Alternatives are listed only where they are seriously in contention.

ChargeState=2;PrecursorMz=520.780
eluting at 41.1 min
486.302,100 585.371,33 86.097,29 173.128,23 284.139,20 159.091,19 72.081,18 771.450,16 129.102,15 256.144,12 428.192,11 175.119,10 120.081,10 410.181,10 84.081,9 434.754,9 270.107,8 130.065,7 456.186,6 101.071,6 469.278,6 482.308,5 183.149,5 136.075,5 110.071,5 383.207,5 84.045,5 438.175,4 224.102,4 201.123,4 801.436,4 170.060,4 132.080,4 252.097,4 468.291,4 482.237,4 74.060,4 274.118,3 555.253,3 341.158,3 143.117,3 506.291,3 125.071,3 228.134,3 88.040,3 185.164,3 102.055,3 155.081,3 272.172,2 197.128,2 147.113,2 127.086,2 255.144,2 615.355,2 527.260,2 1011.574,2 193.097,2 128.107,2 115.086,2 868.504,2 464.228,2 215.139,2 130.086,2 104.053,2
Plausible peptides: {"DGPWVPTLR": 0.99}
PTMs: none
Formula: C48H73N13O13
Calculated monoisotopic mass: 1039.5451 Da
Backbone bonds with an ion: 5 of 8
From protein: Cell cycle regulator protein (TGGT1_221490, A0A125YSX5)
Position in protein: 74-82
Residues whose order the peaks leave open: D1-G2, P6-L8
Annotated peaks: 175.119 = y1, 486.302 = y4, 585.371 = y5, 771.450 = y6, 868.504 = y7, 434.754 = y7²⁺, 270.107 = b3, 456.186 = b4, 555.253 = b5, 468.291 = y4-H2O, 469.278 = y4-NH3, 252.097 = b3-H2O, 438.175 = b4-H2O, 88.040 = a1, 428.192 = a4, 527.260 = a5, 127.086 = int(GP-CO), 155.081 = int(GP), 197.128 = int(VP), 215.139 = int(TL), 256.144 = int(PW-CO), 284.139 = int(PW), 341.158 = int(GPW), 383.207 = int(PWV), 72.081 = imm V, 74.060 = imm T, 86.097 = imm L/I, 159.091 = imm W

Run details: Source species: Toxoplasma gondii GT1. Tachyzoite lysates immunoprecipitated with anti-HA (Protein A beads); inputs urea/trypsin digested, IPs digested with iST kit (Trypsin/LysC); nanoLC C18 90 min gradient on Q Exactive HF, DDA top20 HCD. Conditions of this sample: material: tachyzoites. The proteins underwent trypsin digestion.